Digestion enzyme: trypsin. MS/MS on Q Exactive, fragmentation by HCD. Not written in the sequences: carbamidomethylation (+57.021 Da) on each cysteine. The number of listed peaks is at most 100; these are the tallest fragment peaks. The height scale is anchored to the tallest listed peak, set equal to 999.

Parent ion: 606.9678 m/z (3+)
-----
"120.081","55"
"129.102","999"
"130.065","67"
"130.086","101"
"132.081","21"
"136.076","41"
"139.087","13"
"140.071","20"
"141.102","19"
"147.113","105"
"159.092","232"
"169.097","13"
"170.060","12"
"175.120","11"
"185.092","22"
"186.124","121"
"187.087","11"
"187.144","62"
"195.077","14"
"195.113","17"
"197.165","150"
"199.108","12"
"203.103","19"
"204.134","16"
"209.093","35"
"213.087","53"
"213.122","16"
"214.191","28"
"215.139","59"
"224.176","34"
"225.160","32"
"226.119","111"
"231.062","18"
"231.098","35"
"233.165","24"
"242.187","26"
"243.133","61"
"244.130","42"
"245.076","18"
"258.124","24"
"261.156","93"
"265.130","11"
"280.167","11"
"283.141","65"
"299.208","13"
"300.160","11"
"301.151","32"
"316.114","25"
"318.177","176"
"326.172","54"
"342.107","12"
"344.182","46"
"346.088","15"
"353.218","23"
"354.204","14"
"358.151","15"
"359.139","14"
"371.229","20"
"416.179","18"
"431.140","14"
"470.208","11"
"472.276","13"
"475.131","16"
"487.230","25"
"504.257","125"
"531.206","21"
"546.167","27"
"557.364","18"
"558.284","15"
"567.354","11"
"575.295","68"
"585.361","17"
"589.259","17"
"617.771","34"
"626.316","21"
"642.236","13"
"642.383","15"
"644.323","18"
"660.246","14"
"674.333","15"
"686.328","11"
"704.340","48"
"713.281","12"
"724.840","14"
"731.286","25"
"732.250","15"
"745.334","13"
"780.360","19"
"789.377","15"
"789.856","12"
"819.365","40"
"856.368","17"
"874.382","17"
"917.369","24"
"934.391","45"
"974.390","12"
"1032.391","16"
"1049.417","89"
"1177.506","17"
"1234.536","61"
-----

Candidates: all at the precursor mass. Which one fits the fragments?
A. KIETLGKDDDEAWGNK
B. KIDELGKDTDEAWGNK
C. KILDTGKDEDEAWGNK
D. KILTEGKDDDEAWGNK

A.

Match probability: 99%
Interpreted peaks:
ion	m/z
y1-H2O	129.102
y1-NH3	130.086
y1	147.113
imm(W)	159.092
a2	214.191
b2-H2O	224.176
b2-NH3	225.160
b2	242.187
y2-NH3	244.130
y2	261.156
LGK internal	299.208
y3-NH3	301.151
DEA internal	316.114
y3	318.177
IET-H2O internal	326.172
IET internal	344.182
DDD internal	346.088
b3-H2O	353.218
b3-NH3	354.204
WGN internal	358.151
b3	371.229
GKDD internal	416.179
DDEA internal	431.140
b4	472.276
DDDE internal	475.131
y4-NH3	487.230
y4	504.257
a5	557.364
b10 2+	558.284
b5-H2O	567.354
y5	575.295
b5	585.361
y10 2+	589.259
y11 2+	617.771
b6	642.383
y6-H2O	686.328
y6	704.340
y13 2+	724.840
y14-H2O 2+	780.360
y7	819.365
y8-NH3	917.369
y8	934.391
y9-NH3	1032.391
y9	1049.417
y10	1177.506
y11	1234.536